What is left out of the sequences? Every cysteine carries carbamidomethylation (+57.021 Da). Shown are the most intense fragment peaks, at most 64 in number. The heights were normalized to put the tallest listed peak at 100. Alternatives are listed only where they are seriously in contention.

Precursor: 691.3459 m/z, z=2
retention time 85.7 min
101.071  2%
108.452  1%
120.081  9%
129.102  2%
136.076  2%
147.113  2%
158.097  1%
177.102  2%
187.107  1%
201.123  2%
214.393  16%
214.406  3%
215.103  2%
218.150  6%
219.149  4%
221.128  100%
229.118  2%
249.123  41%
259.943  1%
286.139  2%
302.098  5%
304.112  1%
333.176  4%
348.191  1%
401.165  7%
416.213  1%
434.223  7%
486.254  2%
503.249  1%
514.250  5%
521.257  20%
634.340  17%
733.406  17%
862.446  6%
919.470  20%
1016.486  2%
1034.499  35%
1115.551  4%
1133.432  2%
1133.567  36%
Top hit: TFVDGEVLSTDAK [high, 99%]
Monoisotopic mass: 1380.6773 Da
Precursor mass error: -0.0 ppm
Explained intensity: 90%
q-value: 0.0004
Stretches of unproven order: T1-F2
Fragment assignments: {"120.081": "Imm-F", "129.102": "y1-H2O", "147.113": "y1", "187.107": "internal-VD-CO", "201.123": "y2-NH3", "215.103": "internal-VD", "218.150": "y2", "221.128": "a2", "229.118": "internal-EV", "249.123": "b2", "286.139": "internal-GEV", "302.098": "internal-DGE", "304.112": "internal-STD", "333.176": "y3", "348.191": "b3", "401.165": "internal-VDGE", "416.213": "y4-H2O", "434.223": "y4", "503.249": "y5-H2O", "521.257": "y5", "634.340": "y6", "733.406": "y7", "862.446": "y8", "919.470": "y9", "1016.486": "y10-H2O", "1034.499": "y10", "1115.551": "y11-H2O", "1133.567": "y11"}

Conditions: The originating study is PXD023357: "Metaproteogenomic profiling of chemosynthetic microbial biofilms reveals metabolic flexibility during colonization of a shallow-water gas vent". Experimental condition: organism: microbial mat metagenome (Epsilon- and Gammaproteobacteria); material: filamentous microbial biofilm; setting: shallow-water marine gas vent, about 3 m depth; extract: total protein, Laemmli buffer and urea, in-gel trypsin digest; method: label-free nanoLC-MS/MS, C18, Q Exactive HF, data-dependent acquisition. Proteins were digested with trypsin.